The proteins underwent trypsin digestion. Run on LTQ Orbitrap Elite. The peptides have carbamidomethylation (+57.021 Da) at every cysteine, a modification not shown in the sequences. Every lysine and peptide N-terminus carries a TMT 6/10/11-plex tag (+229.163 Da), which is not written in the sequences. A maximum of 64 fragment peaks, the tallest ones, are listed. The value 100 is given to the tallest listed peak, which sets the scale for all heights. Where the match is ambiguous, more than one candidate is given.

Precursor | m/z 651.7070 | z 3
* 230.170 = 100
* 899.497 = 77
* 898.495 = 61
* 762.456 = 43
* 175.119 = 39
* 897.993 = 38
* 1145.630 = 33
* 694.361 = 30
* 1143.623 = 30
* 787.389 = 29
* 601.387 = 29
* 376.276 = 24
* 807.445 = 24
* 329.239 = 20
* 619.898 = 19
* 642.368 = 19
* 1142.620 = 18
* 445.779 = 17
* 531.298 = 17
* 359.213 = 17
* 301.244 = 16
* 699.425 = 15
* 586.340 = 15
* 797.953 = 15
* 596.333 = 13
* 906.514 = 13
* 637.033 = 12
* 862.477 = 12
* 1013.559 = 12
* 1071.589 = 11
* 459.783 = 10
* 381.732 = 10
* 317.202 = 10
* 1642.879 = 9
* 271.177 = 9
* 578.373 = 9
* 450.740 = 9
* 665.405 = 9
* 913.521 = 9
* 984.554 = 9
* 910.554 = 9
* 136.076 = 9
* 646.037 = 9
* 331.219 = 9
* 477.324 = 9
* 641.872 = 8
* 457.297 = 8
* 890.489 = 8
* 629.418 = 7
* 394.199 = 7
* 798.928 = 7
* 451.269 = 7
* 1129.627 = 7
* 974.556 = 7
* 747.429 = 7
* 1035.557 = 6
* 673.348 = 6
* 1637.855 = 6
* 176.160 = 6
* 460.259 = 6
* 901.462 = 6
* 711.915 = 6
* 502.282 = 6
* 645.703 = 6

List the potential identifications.
1) ETAYIVERPSTTK	99%

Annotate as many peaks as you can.
376.276	y1
477.324	y2
578.373	y3
665.405	y4
762.456	y5
381.732	y5++
459.783	y6++
711.915	y10++
747.429	y11++
797.953	y12++
359.213	b1
460.259	b2
531.298	b3
694.361	b4
807.445	b5
906.514	b6
1035.557	b7
596.333	b8++
451.269	y6-NH3++
331.219	a1
645.703	p-H2O+++
646.037	p-NH3+++
136.076	immonium Y
230.170	tag ion

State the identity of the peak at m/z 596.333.
m/z 596.333 is due to b8++, that is, the first 8 residues (ETAYIVER), charge 2+.

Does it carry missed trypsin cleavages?
There are none.